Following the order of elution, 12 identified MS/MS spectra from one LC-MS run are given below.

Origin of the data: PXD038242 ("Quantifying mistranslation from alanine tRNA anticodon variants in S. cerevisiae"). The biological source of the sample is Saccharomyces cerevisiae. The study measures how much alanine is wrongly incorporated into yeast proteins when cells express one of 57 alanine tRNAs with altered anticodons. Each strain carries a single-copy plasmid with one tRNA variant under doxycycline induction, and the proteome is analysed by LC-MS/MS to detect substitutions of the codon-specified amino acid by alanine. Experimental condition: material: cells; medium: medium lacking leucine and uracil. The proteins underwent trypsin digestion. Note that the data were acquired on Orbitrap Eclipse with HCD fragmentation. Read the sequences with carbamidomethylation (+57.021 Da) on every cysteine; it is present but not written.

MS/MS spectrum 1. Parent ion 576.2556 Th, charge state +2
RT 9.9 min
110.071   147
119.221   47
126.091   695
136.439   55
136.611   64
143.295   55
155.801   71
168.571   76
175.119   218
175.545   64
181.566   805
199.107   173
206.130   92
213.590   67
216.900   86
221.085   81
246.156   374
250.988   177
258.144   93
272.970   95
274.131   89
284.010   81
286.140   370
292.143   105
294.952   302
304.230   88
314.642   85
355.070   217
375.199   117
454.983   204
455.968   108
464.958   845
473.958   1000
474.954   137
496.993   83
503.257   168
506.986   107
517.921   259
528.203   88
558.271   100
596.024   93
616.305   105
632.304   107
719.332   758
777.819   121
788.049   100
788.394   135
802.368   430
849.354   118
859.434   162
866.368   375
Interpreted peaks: {"y1": 175.119, "y2": 246.156, "y3": 375.199, "y4": 503.257, "y5": 632.304, "y6": 719.332, "y7": 866.368, "b2": 286.140, "y7-CH4SO": 802.368, "a2": 258.144, "K(ac)-NH3 immonium": 126.091}
Sequences that fit: {"DK(+42.01)M(+15.99)SEQEAR": "98%"}
Formula: C44H74N14O20S | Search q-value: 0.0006 | Protein match: Carbon catabolite-derepressing protein kinase (SNF1, P06782) | Position in protein: 147-155 | Organism: Saccharomyces cerevisiae | Measured neutral mass: 1150.497 Da

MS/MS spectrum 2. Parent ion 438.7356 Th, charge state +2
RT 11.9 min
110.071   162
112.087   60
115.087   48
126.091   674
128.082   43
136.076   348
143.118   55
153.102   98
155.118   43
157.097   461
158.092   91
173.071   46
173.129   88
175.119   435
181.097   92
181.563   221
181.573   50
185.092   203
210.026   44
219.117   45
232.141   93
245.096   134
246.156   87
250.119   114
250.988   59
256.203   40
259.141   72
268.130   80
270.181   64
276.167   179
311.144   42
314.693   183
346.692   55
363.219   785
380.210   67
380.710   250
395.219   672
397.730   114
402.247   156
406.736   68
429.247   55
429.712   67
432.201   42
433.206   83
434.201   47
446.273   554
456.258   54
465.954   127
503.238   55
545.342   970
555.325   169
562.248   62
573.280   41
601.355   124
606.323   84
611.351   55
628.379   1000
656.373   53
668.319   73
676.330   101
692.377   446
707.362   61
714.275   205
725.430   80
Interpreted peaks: {"y1": 175.119, "y2": 276.167, "y3": 446.273, "y4": 545.342, "y5": 692.377, "y5++": 346.692, "y6++": 395.219, "b2": 185.092, "y1-NH3": 158.092, "y2-NH3": 259.141, "y3-NH3": 429.247, "y5-CH4SO": 628.379, "y5-CH4SO++": 314.693, "y6-CH4SO": 725.430, "y6-CH4SO++": 363.219, "b3-CH4SO": 268.130, "a2": 157.097, "parent-CH4SO++": 406.736, "R-NH3 immonium": 112.087, "K(ac)-NH3 immonium": 126.091, "K(ac) immonium": 143.118}
Sequences that fit: {"SPM(+15.99)VK(+42.01)TR": "99%"}
Formula: C36H65N11O12S | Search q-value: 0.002 | Protein match: Outer spore wall assembly protein SHE10 (SHE10, P53075) | Position in protein: 117-123 | Organism: Saccharomyces cerevisiae | Measured neutral mass: 875.457 Da

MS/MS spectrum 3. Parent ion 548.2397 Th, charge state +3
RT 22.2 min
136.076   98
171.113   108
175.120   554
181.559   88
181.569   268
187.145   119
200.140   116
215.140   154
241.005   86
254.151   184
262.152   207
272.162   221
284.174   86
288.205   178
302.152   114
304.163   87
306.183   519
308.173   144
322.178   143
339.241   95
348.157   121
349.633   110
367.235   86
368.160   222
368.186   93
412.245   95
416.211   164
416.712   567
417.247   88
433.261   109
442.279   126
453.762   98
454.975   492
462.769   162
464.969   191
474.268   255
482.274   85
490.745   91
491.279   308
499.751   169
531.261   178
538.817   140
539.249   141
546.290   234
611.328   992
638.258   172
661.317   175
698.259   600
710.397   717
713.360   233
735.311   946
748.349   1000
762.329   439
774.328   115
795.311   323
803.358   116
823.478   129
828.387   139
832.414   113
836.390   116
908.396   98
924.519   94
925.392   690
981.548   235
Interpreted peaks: {"y1": 175.120, "y2": 262.152, "y5": 638.258, "y6": 735.311, "y6++": 368.160, "b2": 308.173, "b5": 698.259, "b5++": 349.633, "b6": 795.311, "b7": 908.396}
Sequences that fit: {"K(+42.01)HCDDPIPTCDSR": "99%"}
Formula: C65H103N21O25S2 | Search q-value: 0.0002 | Protein match: FKBP12-associated protein 1 (FAP1, P53971) | Position in protein: 343-355 | Organism: Saccharomyces cerevisiae | Measured neutral mass: 1641.697 Da

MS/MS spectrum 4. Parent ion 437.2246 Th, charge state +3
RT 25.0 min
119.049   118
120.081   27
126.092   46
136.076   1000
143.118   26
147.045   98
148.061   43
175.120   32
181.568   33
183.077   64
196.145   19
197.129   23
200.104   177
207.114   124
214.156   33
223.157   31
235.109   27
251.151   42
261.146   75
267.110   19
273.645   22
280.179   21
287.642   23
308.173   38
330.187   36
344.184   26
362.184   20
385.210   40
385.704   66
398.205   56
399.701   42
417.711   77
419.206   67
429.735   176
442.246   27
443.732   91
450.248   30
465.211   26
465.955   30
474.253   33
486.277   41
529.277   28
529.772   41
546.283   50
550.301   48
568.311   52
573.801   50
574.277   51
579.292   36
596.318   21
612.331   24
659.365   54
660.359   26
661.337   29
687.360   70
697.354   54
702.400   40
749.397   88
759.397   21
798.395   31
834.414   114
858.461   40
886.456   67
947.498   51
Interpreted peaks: {"y1": 148.061, "y2": 261.146, "y3": 398.205, "y4": 568.311, "y5": 697.354, "y6": 834.414, "y6++": 417.711, "y7": 947.498, "y7++": 474.253, "y9++": 573.801, "b2": 235.109, "y4-H2O": 550.301, "y8-H2O++": 529.277, "y8-NH3++": 529.772, "a2": 207.114, "int. AQ": 200.104, "int. IH-CO": 223.157, "int. IH": 251.151, "int. HE": 267.110, "int. K(+42.01)H-CO": 280.179, "int. K(+42.01)H": 308.173, "int. AQIH": 450.248, "int. HEK(+42.01)H": 574.277, "K(ac)-NH3 immonium": 126.092, "Y immonium": 136.076, "K(ac) immonium": 143.118}
Sequences that fit: {"YAQIHEK(+42.01)HIE": "99%"}
Formula: C59H88N16O18 | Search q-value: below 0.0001 | Protein match: Asparagine synthetase [glutamine-hydrolyzing] 1 (ASN1, P49089) | Position in protein: 563-572 | Organism: Saccharomyces cerevisiae | Measured neutral mass: 1308.652 Da

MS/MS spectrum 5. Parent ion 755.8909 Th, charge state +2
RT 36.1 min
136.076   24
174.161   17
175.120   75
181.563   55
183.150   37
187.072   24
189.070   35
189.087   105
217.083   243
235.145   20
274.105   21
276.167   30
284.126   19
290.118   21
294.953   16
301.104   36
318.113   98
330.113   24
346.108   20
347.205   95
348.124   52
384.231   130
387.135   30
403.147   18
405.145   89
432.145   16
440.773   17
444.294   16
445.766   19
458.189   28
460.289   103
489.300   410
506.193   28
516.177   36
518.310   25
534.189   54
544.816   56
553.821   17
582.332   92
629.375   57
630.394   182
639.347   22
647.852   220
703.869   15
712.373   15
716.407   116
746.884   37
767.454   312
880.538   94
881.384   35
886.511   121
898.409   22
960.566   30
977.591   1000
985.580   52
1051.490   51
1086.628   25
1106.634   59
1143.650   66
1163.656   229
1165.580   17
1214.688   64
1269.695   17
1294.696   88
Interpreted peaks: {"y1": 175.120, "y2": 276.167, "y3": 347.205, "y4": 460.289, "y5": 630.394, "y6": 767.454, "y6++": 384.231, "y7": 880.538, "y7++": 440.773, "y8": 977.591, "y8++": 489.300, "y9": 1106.634, "y9++": 553.821, "y10": 1163.656, "y10++": 582.332, "y11": 1294.696, "y11++": 647.852, "y12++": 712.373, "b2": 217.083, "b3": 348.124, "b4": 405.145, "b5": 534.189, "b8": 881.384, "b9": 1051.490, "y8-NH3": 960.566, "y9-H2O++": 544.816, "b3-H2O": 330.113, "b4-H2O": 387.135, "b5-H2O": 516.177, "a2": 189.087, "a5": 506.193, "parent-H2O++": 746.884, "int. GE": 187.072, "int. MG": 189.070, "int. GEP": 284.126, "int. EMG": 318.113, "int. PIHK(+42.01)": 518.310}
Sequences that fit: {"SEMGEPIHK(+42.01)IATR": "99%"}
Formula: C64H107N19O21S | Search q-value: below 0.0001 | Protein match: Fatty acid synthase subunit beta (FAS1, P07149) | Position in protein: 848-860 | Organism: Saccharomyces cerevisiae | Measured neutral mass: 1509.767 Da

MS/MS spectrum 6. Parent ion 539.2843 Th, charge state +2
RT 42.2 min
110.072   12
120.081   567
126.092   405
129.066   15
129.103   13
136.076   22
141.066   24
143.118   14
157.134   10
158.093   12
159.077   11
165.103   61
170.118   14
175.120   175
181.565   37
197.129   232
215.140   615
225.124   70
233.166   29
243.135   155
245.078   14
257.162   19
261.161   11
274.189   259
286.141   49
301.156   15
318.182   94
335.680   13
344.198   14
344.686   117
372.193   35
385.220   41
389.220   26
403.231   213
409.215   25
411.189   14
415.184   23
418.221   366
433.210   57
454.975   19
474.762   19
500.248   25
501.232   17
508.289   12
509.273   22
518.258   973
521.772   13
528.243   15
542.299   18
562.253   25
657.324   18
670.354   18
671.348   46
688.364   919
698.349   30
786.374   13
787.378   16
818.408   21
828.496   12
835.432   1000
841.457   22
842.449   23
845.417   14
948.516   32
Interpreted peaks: {"y1": 175.120, "y2": 274.189, "y3": 403.231, "y4": 518.258, "y5": 688.364, "y5++": 344.686, "y6": 835.432, "y6++": 418.221, "y7": 948.516, "y7++": 474.762, "b2": 243.135, "y1-NH3": 158.093, "y2-NH3": 257.162, "y3-H2O": 385.220, "y4-H2O": 500.248, "y4-NH3": 501.232, "y5-H2O": 670.354, "y5-H2O++": 335.680, "y6-NH3": 818.408, "y6-H2O++": 409.215, "b2-H2O": 225.124, "b3-H2O": 372.193, "b4-H2O": 542.299, "b5-H2O": 657.324, "b6-H2O": 786.374, "a2": 215.140, "int. LF-CO": 233.166, "int. DE": 245.078, "int. LF": 261.161, "int. K(+42.01)D": 286.141, "int. FK(+42.01)": 318.182, "int. K(+42.01)DE": 415.184, "int. FK(+42.01)D": 433.210, "int. FK(+42.01)DE": 562.253, "F immonium": 120.081, "K(ac)-NH3 immonium": 126.092, "K(ac) immonium": 143.118}
Sequences that fit: {"ELFK(+42.01)DEVR": "99%"}
Formula: C48H76N12O16 | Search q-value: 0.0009 | Protein match: GMP synthase [glutamine-hydrolyzing] (GUA1, P38625) | Position in protein: 378-385 | Organism: Saccharomyces cerevisiae | Measured neutral mass: 1076.554 Da

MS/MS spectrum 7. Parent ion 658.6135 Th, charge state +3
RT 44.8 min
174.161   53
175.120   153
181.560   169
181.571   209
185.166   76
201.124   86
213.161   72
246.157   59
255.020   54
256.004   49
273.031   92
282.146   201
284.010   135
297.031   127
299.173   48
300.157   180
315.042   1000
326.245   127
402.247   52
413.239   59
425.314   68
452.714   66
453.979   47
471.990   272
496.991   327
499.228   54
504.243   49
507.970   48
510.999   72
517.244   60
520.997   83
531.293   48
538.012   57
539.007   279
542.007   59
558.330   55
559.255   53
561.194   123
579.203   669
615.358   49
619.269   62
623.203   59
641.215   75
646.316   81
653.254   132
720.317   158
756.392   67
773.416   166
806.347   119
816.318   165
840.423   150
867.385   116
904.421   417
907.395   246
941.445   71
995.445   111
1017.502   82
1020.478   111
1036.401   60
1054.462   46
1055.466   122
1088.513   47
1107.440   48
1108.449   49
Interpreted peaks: {"y1": 175.120, "y2": 246.157, "y4": 504.243, "y5": 619.269, "y6": 720.317, "y7": 867.385, "y9": 995.445, "b5": 653.254, "b6": 816.318, "b8": 1036.401, "b9": 1107.440, "b9 M+1": 1108.449}
Sequences that fit: {"HDDK(+42.01)DYYGAFTDEEAR": "90%"}
Formula: C85H116N22O33 | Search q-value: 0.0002 | Measured neutral mass: 1972.819 Da

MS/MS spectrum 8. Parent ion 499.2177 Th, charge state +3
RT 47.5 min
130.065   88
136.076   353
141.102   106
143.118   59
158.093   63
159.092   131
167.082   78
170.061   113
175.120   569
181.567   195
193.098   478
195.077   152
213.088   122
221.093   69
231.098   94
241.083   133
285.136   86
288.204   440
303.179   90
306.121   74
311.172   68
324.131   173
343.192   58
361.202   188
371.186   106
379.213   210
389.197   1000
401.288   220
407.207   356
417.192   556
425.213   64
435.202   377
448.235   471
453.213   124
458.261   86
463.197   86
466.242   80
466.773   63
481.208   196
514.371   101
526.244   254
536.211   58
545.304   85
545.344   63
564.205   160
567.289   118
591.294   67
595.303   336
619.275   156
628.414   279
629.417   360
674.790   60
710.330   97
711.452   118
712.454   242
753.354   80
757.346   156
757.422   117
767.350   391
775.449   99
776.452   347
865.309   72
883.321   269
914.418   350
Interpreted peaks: {"y1": 175.120, "y2": 288.204, "y3": 448.235, "y4": 595.303, "y5": 710.330, "y6": 767.350, "y7": 914.418, "y8++": 526.244, "y10++": 619.275, "y1-NH3": 158.093, "y11-H2O++": 674.790, "b2-H2O": 241.083, "b5-H2O": 564.205, "b8-H2O": 883.321, "a2": 231.098, "int. GEH-H2O": 306.121, "int. GEH": 324.131}
Sequences that fit: {"EEGEHFGDFCIR": "99%"}
Formula: C64H90N18O22S | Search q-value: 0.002 | Protein match: Sulfite reductase [NADPH] subunit beta (MET5, P47169) | Position in protein: 1409-1420 | Organism: Saccharomyces cerevisiae | Measured neutral mass: 1494.631 Da

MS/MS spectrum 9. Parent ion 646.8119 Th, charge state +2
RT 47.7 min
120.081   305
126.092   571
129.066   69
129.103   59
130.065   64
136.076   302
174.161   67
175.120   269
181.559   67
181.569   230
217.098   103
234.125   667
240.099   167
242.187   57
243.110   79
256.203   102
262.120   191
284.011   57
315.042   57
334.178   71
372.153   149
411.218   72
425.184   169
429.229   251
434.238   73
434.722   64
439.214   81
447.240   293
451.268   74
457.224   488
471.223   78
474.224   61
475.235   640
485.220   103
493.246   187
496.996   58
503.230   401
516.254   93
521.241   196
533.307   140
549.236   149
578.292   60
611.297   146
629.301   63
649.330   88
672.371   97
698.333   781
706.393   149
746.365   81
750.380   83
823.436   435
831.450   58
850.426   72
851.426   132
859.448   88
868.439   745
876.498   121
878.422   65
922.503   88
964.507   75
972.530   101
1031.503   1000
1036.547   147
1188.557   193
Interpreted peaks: {"y1": 175.120, "y3": 451.268, "y4": 611.297, "y5": 698.333, "y6": 868.439, "y6++": 434.722, "y7": 1031.503, "y7++": 516.254, "b2": 262.120, "b3": 425.184, "y3-NH3": 434.238, "y6-H2O": 850.426, "a2": 234.125, "int. YK(+42.01)": 334.178, "F immonium": 120.081, "K(ac)-NH3 immonium": 126.092, "Y immonium": 136.076}
Sequences that fit: {"NFYK(+42.01)SCYLR": "99%"}
Formula: C59H85N15O16S | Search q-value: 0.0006 | Protein match: THO complex subunit HPR1 (HPR1, P17629) | Position in protein: 420-428 | Organism: Saccharomyces cerevisiae | Measured neutral mass: 1291.609 Da

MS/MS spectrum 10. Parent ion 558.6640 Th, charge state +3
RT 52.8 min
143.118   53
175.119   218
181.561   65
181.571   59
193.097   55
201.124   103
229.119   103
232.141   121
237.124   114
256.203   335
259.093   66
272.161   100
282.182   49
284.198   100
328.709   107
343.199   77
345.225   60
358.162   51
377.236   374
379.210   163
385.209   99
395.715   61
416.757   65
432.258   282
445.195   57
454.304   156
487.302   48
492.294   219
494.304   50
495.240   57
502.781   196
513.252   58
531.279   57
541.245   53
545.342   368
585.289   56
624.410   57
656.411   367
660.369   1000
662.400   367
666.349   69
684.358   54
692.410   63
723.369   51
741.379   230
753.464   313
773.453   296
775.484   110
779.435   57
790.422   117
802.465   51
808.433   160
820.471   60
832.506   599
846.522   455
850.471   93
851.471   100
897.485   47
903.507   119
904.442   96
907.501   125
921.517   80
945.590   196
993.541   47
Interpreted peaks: {"y1": 175.119, "y6": 656.411, "y6++": 328.709, "y7": 753.464, "y7++": 377.236, "b8": 808.433, "b9": 921.517, "b8-H2O": 790.422, "b8-H2O++": 395.715, "b9-H2O": 903.507, "K(ac) immonium": 143.118}
Sequences that fit: {"AAK(+42.01)LSHASIPPAILSR": "90%"}
Formula: C75H128N22O21 | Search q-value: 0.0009 | Protein match: Methylenetetrahydrofolate reductase 1 (MET12, P46151) | Position in protein: 230-245 | Organism: Saccharomyces cerevisiae | Measured neutral mass: 1672.970 Da

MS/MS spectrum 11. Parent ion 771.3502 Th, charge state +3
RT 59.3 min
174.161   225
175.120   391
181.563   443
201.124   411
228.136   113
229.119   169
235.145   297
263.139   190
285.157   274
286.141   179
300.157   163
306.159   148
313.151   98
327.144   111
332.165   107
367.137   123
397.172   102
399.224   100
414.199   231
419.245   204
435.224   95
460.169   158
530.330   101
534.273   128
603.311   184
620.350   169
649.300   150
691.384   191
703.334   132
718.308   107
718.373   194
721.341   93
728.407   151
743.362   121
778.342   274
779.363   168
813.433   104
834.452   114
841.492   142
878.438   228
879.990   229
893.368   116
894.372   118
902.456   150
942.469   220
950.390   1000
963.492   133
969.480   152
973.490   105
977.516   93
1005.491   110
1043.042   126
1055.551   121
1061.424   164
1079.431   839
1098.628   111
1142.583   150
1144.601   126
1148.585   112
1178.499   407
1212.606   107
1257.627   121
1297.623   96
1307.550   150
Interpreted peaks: {"y1": 175.120, "y2": 306.159, "y3": 419.245, "y4": 534.273, "y5": 649.300, "y6": 778.342, "y7": 893.368, "y8": 950.390, "y9": 1079.431, "y10": 1178.499, "y11": 1307.550, "b2": 263.139, "b6": 721.341, "b8": 1005.491, "y9-H2O": 1061.424, "b6-H2O": 703.334, "a2": 235.145, "int. VEG": 286.141, "int. K(+42.01)EV": 399.224, "int. NK(+42.01)E": 414.199, "y7 M+1": 894.372}
Sequences that fit: {"VYDETINK(+42.01)EVEGDEDDLMR": "99%"}
Formula: C96H150N24O40S | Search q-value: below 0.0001 | Protein match: Ribosome production factor 1 (RPF1, P38805) | Position in protein: 65-83 | Organism: Saccharomyces cerevisiae | Measured neutral mass: 2311.029 Da

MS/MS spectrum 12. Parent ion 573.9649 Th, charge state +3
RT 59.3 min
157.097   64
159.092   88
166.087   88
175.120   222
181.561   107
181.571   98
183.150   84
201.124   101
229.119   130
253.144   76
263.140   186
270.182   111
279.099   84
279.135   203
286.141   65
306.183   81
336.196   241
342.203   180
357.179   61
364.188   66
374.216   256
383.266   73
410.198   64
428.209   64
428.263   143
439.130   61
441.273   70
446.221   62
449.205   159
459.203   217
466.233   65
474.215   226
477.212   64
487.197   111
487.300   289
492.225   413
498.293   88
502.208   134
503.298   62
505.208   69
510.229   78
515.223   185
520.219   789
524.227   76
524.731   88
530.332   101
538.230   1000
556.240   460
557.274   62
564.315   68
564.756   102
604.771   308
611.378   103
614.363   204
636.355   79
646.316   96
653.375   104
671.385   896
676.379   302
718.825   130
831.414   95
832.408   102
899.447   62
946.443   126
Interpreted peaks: {"y1": 175.120, "y3": 374.216, "y4": 487.300, "y6": 671.385, "y6++": 336.196, "y7": 831.414, "y8": 946.443, "b2": 229.119, "b3": 342.203, "b4": 441.273, "b5": 611.378, "y6-H2O": 653.375, "a2": 201.124, "int. LVK(+42.01)": 383.266, "int. YDC": 439.130, "int. K(+42.01)YD": 449.205, "int. DLVK(+42.01)": 498.293}
Sequences that fit: {"LDLVK(+42.01)YDCPSLAQR": "99%"}
Formula: C75H122N20O24S | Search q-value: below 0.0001 | Protein match: Protein kinase C-like 1 (PKC1, P24583) | Position in protein: 102-115 | Organism: Saccharomyces cerevisiae | Measured neutral mass: 1718.873 Da